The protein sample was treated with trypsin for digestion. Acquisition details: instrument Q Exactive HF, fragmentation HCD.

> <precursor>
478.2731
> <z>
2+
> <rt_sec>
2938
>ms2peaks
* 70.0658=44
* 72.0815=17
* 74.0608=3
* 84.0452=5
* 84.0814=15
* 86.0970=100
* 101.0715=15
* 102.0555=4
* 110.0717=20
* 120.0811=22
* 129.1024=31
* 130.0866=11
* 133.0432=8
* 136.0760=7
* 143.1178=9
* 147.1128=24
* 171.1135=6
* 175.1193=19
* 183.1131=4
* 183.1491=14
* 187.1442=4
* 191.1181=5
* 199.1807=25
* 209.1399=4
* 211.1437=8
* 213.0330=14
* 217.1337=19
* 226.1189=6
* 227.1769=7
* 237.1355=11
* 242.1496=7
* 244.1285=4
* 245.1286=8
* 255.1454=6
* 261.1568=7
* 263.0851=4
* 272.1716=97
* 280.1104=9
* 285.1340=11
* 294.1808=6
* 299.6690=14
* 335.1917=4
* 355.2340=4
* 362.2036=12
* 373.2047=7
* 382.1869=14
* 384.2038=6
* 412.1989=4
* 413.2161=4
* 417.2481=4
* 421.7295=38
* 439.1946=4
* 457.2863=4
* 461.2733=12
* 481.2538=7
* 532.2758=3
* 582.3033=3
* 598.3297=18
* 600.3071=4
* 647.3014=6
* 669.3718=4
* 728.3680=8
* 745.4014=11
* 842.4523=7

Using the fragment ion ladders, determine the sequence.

Precursor record: m/z 478.2731 | charge 2+ | neutral mass 954.532 Da.

y series, C-terminal end first, starting from the mass of water plus a proton (19.018):
y1 147.1128: +128.0950 = K
y2 261.1568: +114.0440 = N
y3 362.2036: +101.0468 = T
y4 461.2733: +99.0697 = V
y5 598.3297: +137.0564 = H
y6 745.4014: +147.0717 = F
y7 842.4523: +97.0509 = P
What is left from the last y ion to MH+: 113.09 = L/I

The matching peptide is LPFHVTNK; 954.529 Da is its calculated mass. The ladders do not distinguish L from I.

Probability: 99%
Labelled peaks: 86.0970 imm L/I, 70.0658 imm P, 421.7295 y7^2, 129.1024 y1-18, 147.1128 y1, 120.0811 imm F, 110.0717 imm H, 217.1337 internal-PF-28, 598.3297 y5, 72.0815 imm V, 84.0814 imm K-17, 183.1491 a2, 382.1869 internal-PFH, 299.6690 y5^2, 362.2036 y3, 461.2733 y4, 130.0866 y1-17, 745.4014 y6, 237.1355 internal-HV, 285.1340 internal-FH, 211.1437 b2, 245.1286 internal-PF, 728.3680 y6-17, 373.2047 y6^2, 842.4523 y7, 261.1568 y2, 481.2538 internal-PFHV, 384.2038 internal-FHV, 413.2161 y7-17^2, 209.1399 internal-HV-28, 244.1285 y2-17, 582.3033 internal-PFHVT, 74.0608 imm T